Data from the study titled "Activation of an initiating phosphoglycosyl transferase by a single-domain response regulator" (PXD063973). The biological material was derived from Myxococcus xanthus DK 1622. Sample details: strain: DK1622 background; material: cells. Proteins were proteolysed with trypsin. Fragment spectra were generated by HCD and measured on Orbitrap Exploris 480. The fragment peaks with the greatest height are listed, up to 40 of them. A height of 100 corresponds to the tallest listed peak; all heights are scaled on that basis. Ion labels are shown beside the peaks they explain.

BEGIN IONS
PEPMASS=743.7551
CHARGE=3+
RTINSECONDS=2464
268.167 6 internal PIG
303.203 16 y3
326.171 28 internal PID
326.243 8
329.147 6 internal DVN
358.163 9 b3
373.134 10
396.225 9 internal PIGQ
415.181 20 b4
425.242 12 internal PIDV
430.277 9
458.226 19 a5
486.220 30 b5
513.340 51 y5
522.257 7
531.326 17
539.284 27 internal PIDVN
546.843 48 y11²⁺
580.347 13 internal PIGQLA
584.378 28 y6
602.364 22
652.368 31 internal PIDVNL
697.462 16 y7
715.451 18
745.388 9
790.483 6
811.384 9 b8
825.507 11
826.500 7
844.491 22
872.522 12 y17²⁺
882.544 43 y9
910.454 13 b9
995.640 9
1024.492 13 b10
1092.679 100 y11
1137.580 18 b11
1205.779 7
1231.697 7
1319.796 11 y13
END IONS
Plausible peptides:
#1 DIEGAPIDVNLPIGQLAPIVGK - almost certain
Mods: none
Monoisotopic mass: 2228.2416 Da
Precursor mass error: +0.8 ppm
Bond coverage: 12 of 21
From protein: Lipoprotein (MXAN_4747, Q1D364)
Neutral mass: 2228.243 Da
Order taken from the database: D1-E3, P6-D8, P12-I13, G14-Q15, P18-I19, V20-K22
Another precursor seems to contribute: VLIVDDVASSGDTLELATALAR, charge 3, m/z 743.74; its peaks: b3 326.243, y4 430.277, y5 531.326, y6 602.364, y7 715.451, y8 844.491